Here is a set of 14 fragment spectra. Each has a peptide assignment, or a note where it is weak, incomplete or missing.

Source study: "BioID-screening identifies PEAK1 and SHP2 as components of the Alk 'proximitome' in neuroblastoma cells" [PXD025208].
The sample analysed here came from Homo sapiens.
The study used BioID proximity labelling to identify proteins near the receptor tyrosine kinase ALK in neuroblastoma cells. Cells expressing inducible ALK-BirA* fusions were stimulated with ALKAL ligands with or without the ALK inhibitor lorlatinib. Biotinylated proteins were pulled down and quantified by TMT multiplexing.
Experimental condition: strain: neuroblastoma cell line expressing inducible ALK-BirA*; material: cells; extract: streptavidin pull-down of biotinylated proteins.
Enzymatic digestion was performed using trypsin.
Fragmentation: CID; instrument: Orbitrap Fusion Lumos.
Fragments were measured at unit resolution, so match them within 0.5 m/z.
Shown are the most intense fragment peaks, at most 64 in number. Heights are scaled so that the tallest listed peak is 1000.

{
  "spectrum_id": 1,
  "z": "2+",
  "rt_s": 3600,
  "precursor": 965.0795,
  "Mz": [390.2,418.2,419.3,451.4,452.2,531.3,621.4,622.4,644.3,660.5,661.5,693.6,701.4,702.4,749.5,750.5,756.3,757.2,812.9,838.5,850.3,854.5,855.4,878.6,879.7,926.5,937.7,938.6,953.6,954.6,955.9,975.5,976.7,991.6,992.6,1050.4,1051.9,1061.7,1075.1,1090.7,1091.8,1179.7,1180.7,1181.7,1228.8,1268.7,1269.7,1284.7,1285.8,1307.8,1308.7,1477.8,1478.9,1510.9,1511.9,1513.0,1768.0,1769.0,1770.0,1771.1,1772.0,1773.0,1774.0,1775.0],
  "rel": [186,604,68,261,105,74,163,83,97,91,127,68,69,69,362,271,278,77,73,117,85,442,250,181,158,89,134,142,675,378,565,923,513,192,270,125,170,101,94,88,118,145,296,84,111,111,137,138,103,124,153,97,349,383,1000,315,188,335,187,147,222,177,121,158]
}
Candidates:
1) (+304.21)-LPEGHVLEGAGLK(+304.21) selected as M+1 0.99
Modified residues: a TMTpro tag on the N-terminus and a TMTpro tag on K13
Explained intensity: 30%
From protein: Protein AHNAK2 (AHNAK2, Q8IVF2)
Protein positions: 3211-3223
Taxon: Homo sapiens
Precursor neutral mass: 1928.144 Da (M+1 peak)
Peaks accounted for:
ion	m/z
a1	390.2
b1	418.2
b1 iso1	419.3
y1	451.4
y1 iso1	452.2
y3	621.4
y3 iso1	622.4
b3	644.3
b4	701.4
y5	749.5
b5	838.5
y6	878.6
b6	937.7
precursor-H2O^2	955.9
y7	991.6
y8	1090.7
b8	1179.7
y10	1284.7
y10 iso1	1285.8
b10	1307.8
b12	1477.8
y12	1510.9

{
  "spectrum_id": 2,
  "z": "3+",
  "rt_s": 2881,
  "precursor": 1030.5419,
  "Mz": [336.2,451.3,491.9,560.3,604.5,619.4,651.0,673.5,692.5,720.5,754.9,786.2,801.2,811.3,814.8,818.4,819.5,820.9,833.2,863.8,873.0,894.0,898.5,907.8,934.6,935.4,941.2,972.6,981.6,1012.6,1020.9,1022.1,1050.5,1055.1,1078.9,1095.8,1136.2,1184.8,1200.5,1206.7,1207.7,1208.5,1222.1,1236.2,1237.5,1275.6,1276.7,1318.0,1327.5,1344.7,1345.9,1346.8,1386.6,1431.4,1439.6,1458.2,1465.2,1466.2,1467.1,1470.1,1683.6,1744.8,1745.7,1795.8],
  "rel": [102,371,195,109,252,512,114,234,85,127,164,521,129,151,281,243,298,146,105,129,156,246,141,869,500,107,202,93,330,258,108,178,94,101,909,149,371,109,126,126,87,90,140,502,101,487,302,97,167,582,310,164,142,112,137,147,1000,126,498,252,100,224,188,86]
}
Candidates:
1) (+304.21)-MK(+304.21)LPEHPEGGEPEDDEAPAK(+304.21) selected as M+1 0.99
Modified residues: a TMTpro tag on the N-terminus, a TMTpro tag on K2 and a TMTpro tag on K20
Explained intensity: 48%
From protein: Cell growth-regulating nucleolar protein (LYAR, Q9NX58)
Protein positions: 287-306
Taxon: Homo sapiens
Precursor neutral mass: 3088.604 Da (M+1 peak)
Peaks accounted for:
ion	m/z
y1	451.3
b5^2	604.5
y3	619.4
b8^2	786.2
y5	819.5
y14^2	873.0
b11-H2O^2	898.5
b11^2	907.8
y6	934.6
b3	981.6
b13^2	1020.9
b4	1078.9
b16^2	1200.5
y9	1275.6
y9 iso1	1276.7
y19^2	1327.5
b6	1344.7
b6 iso1	1345.9
y10-H2O	1386.6
y14	1744.8
y14 iso1	1745.7

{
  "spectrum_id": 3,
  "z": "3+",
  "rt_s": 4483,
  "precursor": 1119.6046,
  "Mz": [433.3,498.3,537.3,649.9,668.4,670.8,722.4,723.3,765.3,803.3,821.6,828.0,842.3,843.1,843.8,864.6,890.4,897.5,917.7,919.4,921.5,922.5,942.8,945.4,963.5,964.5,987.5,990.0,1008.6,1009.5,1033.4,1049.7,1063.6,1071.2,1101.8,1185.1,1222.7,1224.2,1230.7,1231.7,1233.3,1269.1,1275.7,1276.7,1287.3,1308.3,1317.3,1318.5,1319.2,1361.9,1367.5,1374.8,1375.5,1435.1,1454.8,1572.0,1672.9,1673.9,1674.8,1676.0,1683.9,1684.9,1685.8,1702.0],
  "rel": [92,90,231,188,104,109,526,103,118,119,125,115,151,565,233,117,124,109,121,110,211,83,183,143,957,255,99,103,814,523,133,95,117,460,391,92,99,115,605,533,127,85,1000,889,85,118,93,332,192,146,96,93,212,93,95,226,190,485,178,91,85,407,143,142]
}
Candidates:
1) (+304.21)-QPSWDPSPVSSTVPAPSPLSAAAVSPSK(+304.21) selected as M+1 0.20
2) (+304.21)-Q(+0.98)PSWDPSPVSSTVPAPSPLSAAAVSPSK(+304.21) 0.10
3) none of these 0.70
Precursor neutral mass: 3355.792 Da (M+1 peak)
Peaks accounted for under the best match:
ion	m/z
b1	433.3
y4	722.4
y4 iso1	723.3
b4	803.3
y5	821.6
y15^2	842.3
b15^2	921.5
y17^2	942.8
y7	963.5
y7 iso1	964.5
a6	987.5
b13	1672.9
y15	1683.9

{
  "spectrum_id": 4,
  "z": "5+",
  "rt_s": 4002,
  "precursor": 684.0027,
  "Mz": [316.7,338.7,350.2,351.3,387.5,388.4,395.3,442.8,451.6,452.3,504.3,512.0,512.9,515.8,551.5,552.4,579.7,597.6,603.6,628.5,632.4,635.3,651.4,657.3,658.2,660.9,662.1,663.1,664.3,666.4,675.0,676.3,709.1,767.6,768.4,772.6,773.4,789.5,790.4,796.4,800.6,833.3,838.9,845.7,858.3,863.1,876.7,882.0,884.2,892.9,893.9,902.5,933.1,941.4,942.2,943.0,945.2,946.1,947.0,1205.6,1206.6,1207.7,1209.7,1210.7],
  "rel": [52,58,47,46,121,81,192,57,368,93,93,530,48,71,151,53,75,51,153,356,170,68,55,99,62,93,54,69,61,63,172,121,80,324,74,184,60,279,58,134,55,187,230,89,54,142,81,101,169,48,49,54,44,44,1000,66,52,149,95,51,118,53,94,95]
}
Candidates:
1) (+304.21)-SLGNILQAK(+304.21)PTSS(+79.97)PAK(+304.21)GPPQK(+304.21) 0.70
2) (+304.21)-SLGNILQAK(+304.21)PTS(+79.97)SPAK(+304.21)GPPQK(+304.21) 0.20
3) (+304.21)-SLGNILQAK(+304.21)PT(+79.97)SSPAK(+304.21)GPPQK(+304.21) 0.05
From protein: Treacle protein (TCOF1, Q13428)
Protein positions: 571-591
Taxon: Homo sapiens
Precursor neutral mass: 3414.977 Da
Peaks accounted for under the best match:
ion	m/z
y4^2	387.5
b5^2	395.3
y1 or b6^2	451.6
b8^2	551.5
y12^3	628.5
b9^2	767.6
y13^3 or b5-NH3	772.6
b5	789.5
b5 iso1	790.4
y14^3	796.4
y15^3	838.9
b16^3	863.1
y16^3	876.7
y12-H3PO4^2	892.9
b6	902.5
y12^2	942.2

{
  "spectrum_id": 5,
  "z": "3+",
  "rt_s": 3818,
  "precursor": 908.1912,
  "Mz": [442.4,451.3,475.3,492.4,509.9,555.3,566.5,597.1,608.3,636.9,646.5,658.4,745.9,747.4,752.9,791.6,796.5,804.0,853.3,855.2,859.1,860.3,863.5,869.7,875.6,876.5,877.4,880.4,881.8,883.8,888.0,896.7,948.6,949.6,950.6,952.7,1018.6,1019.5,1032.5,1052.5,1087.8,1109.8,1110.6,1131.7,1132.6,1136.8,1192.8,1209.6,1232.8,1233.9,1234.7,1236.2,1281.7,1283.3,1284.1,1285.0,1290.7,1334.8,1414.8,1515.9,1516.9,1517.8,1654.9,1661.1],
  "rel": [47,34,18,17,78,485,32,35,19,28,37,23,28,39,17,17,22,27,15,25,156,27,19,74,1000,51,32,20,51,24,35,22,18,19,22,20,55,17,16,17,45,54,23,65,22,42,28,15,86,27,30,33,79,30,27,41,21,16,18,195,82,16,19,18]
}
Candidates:
1) (+304.21)-GISQTNLITTVT(+79.97)PEK(+304.21)K(+304.21) 0.95
Modified residues: a TMTpro tag on the N-terminus, phosphorylation on T12, a TMTpro tag on K15 and a TMTpro tag on K16
Explained intensity: 65%
From protein: Band 4.1-like protein 3 (EPB41L3, Q9Y2J2)
Protein positions: 458-473
Taxon: Homo sapiens
Precursor neutral mass: 2721.552 Da
Peaks accounted for:
ion	m/z
y2^2	442.4
y1	451.3
y4^2	555.3
b8^2	566.5
y5-H3PO4^2	597.1
b10-H2O^2	658.4
y8^2	796.5
y9-H3PO4^2	804.0
precursor-H3PO4^3	875.6
b7	1018.6
b7 iso1	1019.5
b15-H3PO4^2	1087.8
y4	1109.8
y4 iso1	1110.6
b8	1131.7
b8 iso1	1132.6
b15^2	1136.8
y5-H3PO4	1192.8
b9	1232.8
b9 iso1	1233.9
y5	1290.7
b12-H3PO4	1515.9
b12-H3PO4 iso1	1516.9

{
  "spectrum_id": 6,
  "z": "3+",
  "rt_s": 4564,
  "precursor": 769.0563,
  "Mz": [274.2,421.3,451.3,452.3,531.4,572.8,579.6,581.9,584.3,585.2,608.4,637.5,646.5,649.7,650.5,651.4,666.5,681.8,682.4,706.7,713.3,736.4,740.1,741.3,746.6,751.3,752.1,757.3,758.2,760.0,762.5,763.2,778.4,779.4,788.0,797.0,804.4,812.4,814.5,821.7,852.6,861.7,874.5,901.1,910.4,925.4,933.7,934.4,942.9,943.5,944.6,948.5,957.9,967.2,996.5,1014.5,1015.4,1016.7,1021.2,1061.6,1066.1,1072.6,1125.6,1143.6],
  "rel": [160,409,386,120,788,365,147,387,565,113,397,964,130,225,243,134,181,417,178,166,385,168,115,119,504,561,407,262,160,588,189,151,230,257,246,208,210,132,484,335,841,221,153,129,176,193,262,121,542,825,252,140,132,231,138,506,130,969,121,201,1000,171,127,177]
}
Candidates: unidentified
Precursor neutral mass: 2304.147 Da

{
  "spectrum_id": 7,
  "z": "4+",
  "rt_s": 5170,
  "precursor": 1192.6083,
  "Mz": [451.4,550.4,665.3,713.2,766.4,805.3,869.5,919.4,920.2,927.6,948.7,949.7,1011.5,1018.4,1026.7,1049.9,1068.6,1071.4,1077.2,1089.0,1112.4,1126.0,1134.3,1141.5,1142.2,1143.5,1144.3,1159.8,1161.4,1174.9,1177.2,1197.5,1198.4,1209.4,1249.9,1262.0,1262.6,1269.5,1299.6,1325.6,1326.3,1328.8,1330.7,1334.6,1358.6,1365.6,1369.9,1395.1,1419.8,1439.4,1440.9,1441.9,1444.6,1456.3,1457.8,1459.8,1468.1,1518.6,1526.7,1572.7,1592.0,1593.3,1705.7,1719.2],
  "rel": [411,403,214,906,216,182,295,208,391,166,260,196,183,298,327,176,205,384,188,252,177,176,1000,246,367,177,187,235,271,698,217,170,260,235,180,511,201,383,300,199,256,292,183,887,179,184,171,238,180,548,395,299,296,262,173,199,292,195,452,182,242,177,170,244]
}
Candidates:
1) (+304.21)-EDISEK(+304.21)NPSEVTLTEIQQTEGLEEQGMENMSEVK(+304.21) selected as M+3 0.75
2) (+304.21)-EDISEK(+304.21)N(+0.98)PSEVTLTEIQQTEGLEEQGMENMSEVK(+304.21) selected as M+2 0.10
From protein: Very large A-kinase anchor protein (CRYBG3, Q68DQ2)
Protein positions: 1241-1274
Taxon: Homo sapiens
Precursor neutral mass: 4766.404 Da (M+3 peak)
Peaks accounted for under the best match:
ion	m/z
y1	451.4
y2	550.4
b7^2	713.2
y4	766.4
b9^2	805.3
b10^2	869.5
b11^2	919.4
y6	1011.5
b15^2	1141.5
y18-H2O^2	1177.2
b17^2	1262.0
b18^2	1325.6
y9	1328.8
b20^2	1440.9
y33^3	1444.6

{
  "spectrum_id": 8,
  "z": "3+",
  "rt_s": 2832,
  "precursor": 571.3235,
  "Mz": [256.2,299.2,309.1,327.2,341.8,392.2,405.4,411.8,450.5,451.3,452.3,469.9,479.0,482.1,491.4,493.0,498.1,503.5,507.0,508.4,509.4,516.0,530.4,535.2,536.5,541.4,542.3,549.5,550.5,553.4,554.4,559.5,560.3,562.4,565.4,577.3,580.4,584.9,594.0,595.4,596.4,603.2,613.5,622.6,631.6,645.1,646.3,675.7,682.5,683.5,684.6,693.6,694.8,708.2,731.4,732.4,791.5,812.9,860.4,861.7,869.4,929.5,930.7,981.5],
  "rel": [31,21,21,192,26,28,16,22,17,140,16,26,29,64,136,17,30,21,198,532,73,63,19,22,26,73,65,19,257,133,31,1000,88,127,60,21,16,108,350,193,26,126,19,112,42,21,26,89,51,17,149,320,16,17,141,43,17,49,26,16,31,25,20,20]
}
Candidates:
1) SPAAPPPLPTTSSGK(+304.21) 0.99
Modified residues: a TMTpro tag on K15
Explained intensity: 73%
From protein: ALK tyrosine kinase receptor (ALK, Q9UM73)
Protein positions: 1437-1451
Taxon: Homo sapiens
Precursor neutral mass: 1710.949 Da
Peaks accounted for:
ion	m/z
b3	256.2
a4	299.2
b4	327.2
y4^2	341.8
y1	451.3
y1 iso1	452.3
y7^2	491.4
b11-H2O^2	507.0
y2	508.4
y2 iso1	509.4
b12-H2O^2	550.5
b12^2	559.5
b13-H2O^2	594.0
y3	595.4
b13^2	603.2
b14-H2O^2	622.6
y10^2	645.1
y4	682.5
y4 iso1	683.5
y11-H2O^2	684.6
y11^2	693.6
b8	731.4
b8 iso1	732.4
y14^2	812.9
b10	929.5

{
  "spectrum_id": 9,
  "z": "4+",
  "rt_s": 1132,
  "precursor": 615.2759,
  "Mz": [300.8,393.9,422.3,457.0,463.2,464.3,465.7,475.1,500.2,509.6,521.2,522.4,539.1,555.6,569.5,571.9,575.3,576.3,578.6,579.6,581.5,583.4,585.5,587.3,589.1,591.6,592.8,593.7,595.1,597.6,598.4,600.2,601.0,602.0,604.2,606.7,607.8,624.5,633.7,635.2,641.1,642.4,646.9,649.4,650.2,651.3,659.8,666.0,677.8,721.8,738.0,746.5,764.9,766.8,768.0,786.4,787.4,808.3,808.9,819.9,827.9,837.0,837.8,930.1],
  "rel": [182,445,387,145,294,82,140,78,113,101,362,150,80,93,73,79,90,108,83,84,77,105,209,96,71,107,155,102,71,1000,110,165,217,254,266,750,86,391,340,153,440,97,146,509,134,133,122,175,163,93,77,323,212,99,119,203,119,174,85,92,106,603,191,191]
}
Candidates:
1) (+304.21)-SEQHGSSSGSSSSYGQ(+0.98)HGSGSR 0.95
Modified residues: a TMTpro tag on the N-terminus and deamidation on Q16
Explained intensity: 36%
From protein: Hornerin (HRNR, Q86YZ3)
Protein positions: 970-991
Taxon: Homo sapiens
Precursor neutral mass: 2457.074 Da
Peaks accounted for:
ion	m/z
b4^2 or y8^2	393.9
b5^2	422.3
y5	463.2
y5 iso1	464.3
b6^2	465.7
b2	521.2
b2 iso1	522.4
b9^2	581.5
y6	600.2
y13^2 or b3	649.4
y14^2	677.8
b13-H2O^2	746.5
y16^2	764.9
y8 or b4	786.4
y17^2	808.3
y18^2 or b14^2	837.0
b16^2	930.1

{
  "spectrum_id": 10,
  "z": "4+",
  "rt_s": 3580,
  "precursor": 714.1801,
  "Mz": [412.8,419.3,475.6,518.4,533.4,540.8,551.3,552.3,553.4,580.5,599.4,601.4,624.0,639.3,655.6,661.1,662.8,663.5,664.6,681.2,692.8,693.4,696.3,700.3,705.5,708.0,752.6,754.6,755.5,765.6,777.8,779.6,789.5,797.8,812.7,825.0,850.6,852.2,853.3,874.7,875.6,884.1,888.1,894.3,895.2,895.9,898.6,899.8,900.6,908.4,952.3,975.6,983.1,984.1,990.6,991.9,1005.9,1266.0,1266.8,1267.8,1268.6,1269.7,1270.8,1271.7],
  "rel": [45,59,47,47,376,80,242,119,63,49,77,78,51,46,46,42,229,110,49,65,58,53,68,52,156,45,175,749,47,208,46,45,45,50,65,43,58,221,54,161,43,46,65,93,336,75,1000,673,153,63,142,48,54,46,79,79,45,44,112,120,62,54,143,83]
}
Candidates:
1) (+304.21)-NVK(+304.21)N(+0.98)GSDLGISQK(+304.21)PITIR 0.98
Modified residues: a TMTpro tag on the N-terminus, a TMTpro tag on K3, deamidation on N4 and a TMTpro tag on K13
Explained intensity: 21%
From protein: Reticulon-3 (RTN3, O95197)
Protein positions: 796-813
Taxon: Homo sapiens
Precursor neutral mass: 2852.691 Da
Peaks accounted for:
ion	m/z
b1	419.3
b2	518.4
b4^2	533.4
y5	599.4
b7^2	662.8
b13^3	752.6
y11^2	765.6
y14^2	895.2
y15^2	952.3

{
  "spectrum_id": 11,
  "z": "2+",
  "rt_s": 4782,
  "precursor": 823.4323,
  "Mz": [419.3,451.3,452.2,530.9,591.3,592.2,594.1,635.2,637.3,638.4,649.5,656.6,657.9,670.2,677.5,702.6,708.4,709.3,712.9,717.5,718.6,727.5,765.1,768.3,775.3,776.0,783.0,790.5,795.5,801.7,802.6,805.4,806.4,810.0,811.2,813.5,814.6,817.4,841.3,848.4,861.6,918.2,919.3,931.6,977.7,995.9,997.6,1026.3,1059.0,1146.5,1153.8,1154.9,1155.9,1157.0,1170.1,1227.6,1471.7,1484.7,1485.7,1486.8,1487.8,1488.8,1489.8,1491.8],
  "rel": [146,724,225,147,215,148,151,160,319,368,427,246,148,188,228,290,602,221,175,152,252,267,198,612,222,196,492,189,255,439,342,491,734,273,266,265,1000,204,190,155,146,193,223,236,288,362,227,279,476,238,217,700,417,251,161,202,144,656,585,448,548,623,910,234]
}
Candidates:
1) (+304.21)-NTALTLAC(+45.99)FQGR selected as M+1 0.40
2) none of these 0.60
Precursor neutral mass: 1644.850 Da (M+1 peak)
Peaks accounted for:
ion	m/z
b1	419.3
b3	591.3
y5-H2O	638.4
y6	727.5
b5	805.4

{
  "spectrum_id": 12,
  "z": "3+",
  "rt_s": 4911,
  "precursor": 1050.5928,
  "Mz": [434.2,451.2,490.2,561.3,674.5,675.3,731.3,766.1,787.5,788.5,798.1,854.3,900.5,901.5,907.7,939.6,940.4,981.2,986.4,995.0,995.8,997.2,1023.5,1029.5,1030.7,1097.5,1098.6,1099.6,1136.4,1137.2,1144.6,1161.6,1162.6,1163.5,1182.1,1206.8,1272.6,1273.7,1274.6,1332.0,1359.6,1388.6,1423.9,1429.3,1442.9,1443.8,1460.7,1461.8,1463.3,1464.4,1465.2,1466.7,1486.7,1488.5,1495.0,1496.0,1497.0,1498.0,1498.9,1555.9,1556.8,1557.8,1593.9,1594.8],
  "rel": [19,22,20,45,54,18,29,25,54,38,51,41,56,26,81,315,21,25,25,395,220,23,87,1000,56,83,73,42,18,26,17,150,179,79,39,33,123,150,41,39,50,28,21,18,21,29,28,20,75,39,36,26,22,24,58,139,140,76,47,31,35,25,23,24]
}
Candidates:
1) (+304.21)-QGALLLEQ(+0.98)DGIIK(+304.21)PWM(+15.99)GGEISLR 0.40
2) (+304.21)-Q(+0.98)GALLLEQDGIIK(+304.21)PWM(+15.99)GGEISLR 0.10
3) none of these 0.50
Precursor neutral mass: 3148.757 Da
Peaks accounted for under the best match:
ion	m/z
b2	490.2
b3	561.3
y7	731.3
b5	787.5
b6	900.5
b6 iso1	901.5
b13^2	995.0
b7	1029.5
b7 iso1	1030.7
y10	1161.6
y18^2	1182.1
b9	1273.7
b9 iso1	1274.6
b19^2	1332.0
b11	1443.8
b22^2	1488.5
b12	1556.8
b12 iso1	1557.8
y11	1593.9
y11 iso1	1594.8

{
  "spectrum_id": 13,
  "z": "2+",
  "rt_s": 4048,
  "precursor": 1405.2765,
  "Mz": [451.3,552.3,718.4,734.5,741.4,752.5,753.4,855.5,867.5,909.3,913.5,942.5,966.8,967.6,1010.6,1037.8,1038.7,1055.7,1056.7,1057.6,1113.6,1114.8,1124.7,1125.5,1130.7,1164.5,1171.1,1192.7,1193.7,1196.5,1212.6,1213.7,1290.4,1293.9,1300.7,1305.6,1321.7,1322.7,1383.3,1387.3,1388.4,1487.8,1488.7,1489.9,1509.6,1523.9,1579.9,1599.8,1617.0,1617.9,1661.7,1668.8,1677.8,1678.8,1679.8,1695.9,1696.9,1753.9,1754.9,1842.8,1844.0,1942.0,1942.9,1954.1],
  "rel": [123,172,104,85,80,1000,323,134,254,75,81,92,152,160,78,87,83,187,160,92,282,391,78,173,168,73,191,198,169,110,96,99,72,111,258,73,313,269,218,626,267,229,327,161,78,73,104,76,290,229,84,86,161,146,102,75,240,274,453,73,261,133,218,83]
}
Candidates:
1) (+304.21)-LVSNHSLHETSSVFVDSLTK(+304.21) selected as M+1 0.99
Modified residues: a TMTpro tag on the N-terminus and a TMTpro tag on K20
Explained intensity: 50%
From protein: Filamin-A (FLNA, P21333)
Protein positions: 2521-2540
Taxon: Homo sapiens
Precursor neutral mass: 2808.538 Da (M+1 peak)
Peaks accounted for:
ion	m/z
y1	451.3
y2	552.3
b4	718.4
y4-H2O	734.5
y4	752.5
y4 iso1	753.4
b5	855.5
y5	867.5
b6	942.5
y6	966.8
b7	1055.7
y7	1113.6
a8	1164.5
b8	1192.7
b8 iso1	1193.7
y19^2	1196.5
y8	1212.6
b9	1321.7
b9 iso1	1322.7
y11	1487.8
b12-NH3	1579.9
y12-NH3	1599.8
y12	1617.0
y12 iso1	1617.9
b13-H2O	1677.8
b13	1695.9
y13	1753.9
b14	1842.8
b15	1942.0
y15	1954.1

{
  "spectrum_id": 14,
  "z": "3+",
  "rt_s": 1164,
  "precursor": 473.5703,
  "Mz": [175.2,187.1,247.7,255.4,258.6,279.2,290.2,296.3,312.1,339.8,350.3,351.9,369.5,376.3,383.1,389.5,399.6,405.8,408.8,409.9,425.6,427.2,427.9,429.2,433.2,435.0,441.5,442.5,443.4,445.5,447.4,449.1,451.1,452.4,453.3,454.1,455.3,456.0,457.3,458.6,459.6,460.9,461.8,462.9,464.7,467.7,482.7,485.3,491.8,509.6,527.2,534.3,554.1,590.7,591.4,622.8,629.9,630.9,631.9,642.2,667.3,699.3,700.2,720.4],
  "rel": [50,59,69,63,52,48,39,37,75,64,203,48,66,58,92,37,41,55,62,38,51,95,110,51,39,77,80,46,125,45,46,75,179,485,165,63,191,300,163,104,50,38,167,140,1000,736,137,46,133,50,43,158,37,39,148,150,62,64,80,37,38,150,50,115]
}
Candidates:
1) (+304.21)-ASAGEGDQAH(+15.99)R 0.35
2) none of these 0.65
Precursor neutral mass: 1417.689 Da
Peaks accounted for:
ion	m/z
y1	175.2
y6^2	350.3
b1	376.3
y8^2	443.4
precursor-H2O^3	467.7
y4	527.2
b3	534.3
b4	591.4
b10^2	622.8
y5	642.2
y6	699.3
y6 iso1	700.2
b5	720.4